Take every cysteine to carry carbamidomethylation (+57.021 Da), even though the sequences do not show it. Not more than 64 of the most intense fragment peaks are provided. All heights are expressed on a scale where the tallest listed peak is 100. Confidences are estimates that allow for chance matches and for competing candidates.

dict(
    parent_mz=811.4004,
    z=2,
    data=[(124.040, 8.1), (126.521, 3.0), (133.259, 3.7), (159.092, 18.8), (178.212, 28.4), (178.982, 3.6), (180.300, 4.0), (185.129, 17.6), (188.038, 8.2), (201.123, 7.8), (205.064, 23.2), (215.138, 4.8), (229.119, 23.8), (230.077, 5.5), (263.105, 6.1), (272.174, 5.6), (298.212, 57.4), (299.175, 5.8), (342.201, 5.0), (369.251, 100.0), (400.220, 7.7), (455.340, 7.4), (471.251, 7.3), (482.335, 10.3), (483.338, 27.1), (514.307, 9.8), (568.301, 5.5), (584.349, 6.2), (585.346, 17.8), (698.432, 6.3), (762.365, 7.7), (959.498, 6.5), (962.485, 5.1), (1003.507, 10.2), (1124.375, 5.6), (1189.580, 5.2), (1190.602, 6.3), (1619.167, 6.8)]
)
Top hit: VEIEQYLAGWIGM(ox)P [almost certain, 99%]
Elemental formula: C75H112N16O22S; Theoretical neutral mass: 1620.7858 Da; Error: +0.3 ppm; Bond coverage: 6 of 13; Protein match: Serine protease K12H4.7 (LOC113496074, A0A7E5VRR0); Protein positions: 481-494; Species: Trichoplusia ni; Precursor neutral mass: 1620.786 Da
What each peak is: imm W = 159.092 | a2 = 201.123 | b2 = 229.119 | y2 = 263.105 | b3 = 342.201 | b6 = 762.365 | y9-CH4SO = 959.498 | b9 = 1003.507 | b10 = 1189.580

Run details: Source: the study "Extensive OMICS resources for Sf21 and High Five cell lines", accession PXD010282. Species in the dataset: Spodoptera frugiperda and Trichoplusia ni. The peptides result from digestion with trypsin. Peaks come from MaxQuant's processed lists, in which most multiply charged fragments are given as 1+.